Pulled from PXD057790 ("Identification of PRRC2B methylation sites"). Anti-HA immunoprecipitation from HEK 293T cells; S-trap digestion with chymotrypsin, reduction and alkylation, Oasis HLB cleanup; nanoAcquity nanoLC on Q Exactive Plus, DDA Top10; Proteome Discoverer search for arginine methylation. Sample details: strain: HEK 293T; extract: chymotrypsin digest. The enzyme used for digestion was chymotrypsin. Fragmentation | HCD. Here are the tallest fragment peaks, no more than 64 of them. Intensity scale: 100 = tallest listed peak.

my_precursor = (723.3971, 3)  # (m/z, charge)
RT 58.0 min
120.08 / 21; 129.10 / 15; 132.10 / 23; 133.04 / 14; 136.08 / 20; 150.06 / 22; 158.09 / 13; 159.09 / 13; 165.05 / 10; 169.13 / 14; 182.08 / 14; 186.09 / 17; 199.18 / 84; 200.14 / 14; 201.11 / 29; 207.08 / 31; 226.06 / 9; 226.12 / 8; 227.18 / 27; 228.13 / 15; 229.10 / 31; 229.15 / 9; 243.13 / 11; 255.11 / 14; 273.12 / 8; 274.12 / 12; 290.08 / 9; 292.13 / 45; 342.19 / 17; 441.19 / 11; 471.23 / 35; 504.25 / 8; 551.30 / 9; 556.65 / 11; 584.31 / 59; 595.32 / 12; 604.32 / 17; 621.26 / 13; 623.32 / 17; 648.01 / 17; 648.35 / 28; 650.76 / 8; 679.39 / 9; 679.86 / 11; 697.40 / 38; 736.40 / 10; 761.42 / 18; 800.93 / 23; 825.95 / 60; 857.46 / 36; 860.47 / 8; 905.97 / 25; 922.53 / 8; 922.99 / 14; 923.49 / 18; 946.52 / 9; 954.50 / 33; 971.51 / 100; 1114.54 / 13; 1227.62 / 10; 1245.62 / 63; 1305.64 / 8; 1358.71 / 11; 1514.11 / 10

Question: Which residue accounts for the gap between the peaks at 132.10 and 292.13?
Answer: A gap of 160.03 fits cysteine (C) with carbamidomethylation, residue mass 160.03.

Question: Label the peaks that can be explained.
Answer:
- y1 +L, 132.10
- y2 +C[Carbamidomethyl], 292.13
- y11, 1245.62
- y11²⁺, 623.32
- y12 +I, 1358.71
- y12²⁺, 679.86
- y13²⁺ +L, 736.40
- y14²⁺ +E, 800.93
- y15²⁺ +L, 857.46
- y16²⁺ +M, 922.99
- y17²⁺ +P, 971.51
- y17³⁺, 648.01
- b2 +LL, 227.18
- b6, 697.40
- y2-H2O, 274.12
- y11-H2O, 1227.62
- b6-H2O, 679.39
- a2, 199.18
- internal LPM, 342.19
- internal PMLE, 471.23
- internal PMLEL, 584.31
- imm(C(cam)), 133.04
- y17³⁺ M+1, 648.35
- y16²⁺ M+1, 923.49

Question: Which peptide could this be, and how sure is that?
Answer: LLPMLELIPEKRATAAEC[Carbamidomethyl]L
Confidence: high